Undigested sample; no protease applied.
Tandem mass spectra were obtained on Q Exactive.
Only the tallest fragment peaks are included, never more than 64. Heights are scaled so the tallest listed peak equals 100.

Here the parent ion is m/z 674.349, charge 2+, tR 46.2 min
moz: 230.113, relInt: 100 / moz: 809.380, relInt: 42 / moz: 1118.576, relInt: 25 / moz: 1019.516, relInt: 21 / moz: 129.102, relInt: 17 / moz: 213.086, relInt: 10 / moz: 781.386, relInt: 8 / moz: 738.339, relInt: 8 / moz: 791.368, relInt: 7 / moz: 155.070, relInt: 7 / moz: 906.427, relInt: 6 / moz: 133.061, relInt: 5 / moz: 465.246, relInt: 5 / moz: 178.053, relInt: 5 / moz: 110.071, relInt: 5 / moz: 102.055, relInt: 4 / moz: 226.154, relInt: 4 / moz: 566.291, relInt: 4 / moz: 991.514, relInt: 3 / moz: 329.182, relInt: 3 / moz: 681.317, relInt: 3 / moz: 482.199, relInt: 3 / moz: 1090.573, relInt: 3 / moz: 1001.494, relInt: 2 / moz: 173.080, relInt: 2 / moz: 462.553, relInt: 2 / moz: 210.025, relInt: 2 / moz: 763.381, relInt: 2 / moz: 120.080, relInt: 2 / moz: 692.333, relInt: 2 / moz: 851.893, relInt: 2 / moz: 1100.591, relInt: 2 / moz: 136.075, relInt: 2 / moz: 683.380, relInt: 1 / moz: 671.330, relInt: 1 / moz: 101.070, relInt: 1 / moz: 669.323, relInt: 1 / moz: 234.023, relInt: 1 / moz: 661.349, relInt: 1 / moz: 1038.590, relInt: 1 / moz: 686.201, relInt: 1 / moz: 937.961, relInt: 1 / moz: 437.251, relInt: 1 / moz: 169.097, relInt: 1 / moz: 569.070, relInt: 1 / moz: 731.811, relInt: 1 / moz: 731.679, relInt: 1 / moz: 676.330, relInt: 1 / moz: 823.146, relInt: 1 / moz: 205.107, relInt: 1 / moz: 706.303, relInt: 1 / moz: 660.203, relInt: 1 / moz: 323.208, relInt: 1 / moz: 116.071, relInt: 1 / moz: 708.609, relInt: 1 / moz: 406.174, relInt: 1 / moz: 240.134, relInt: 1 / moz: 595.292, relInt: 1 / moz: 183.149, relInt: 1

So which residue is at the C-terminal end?
Asparagine, N.

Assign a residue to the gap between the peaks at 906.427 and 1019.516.
Subtraction gives 113.089, which matches the residue mass of leucine or isoleucine (L/I) (113.084).

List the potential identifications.
DVIHTDGAPIVPN
Reliability: very strong
Competing matches: none

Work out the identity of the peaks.
110.071 = immonium H | 133.061 = y1 | 169.097 = AP internal | 213.086 = y2-17 | 230.113 = y2 | 329.182 = y3 | 437.251 = a4 | 465.246 = b4 | 566.291 = b5 | 681.317 = b6 | 738.339 = b7 | 781.386 = a8 | 791.368 = b8-18 | 809.380 = b8 | 906.427 = b9 | 991.514 = a10 | 1001.494 = b10-18 | 1019.516 = b10 | 1118.576 = b11

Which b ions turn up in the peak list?
b4, b5, b6, b7, b8, b9, b10 and b11.

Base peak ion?
Peak m/z 230.113 -> y2: the last 2 residues (PN), charge 1+.

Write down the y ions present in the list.
y1, y2 and y3.

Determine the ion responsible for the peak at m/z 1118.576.
The ion b11 gives the peak at m/z 1118.576; it corresponds to the first 11 residues (DVIHTDGAPIV), charge 1+.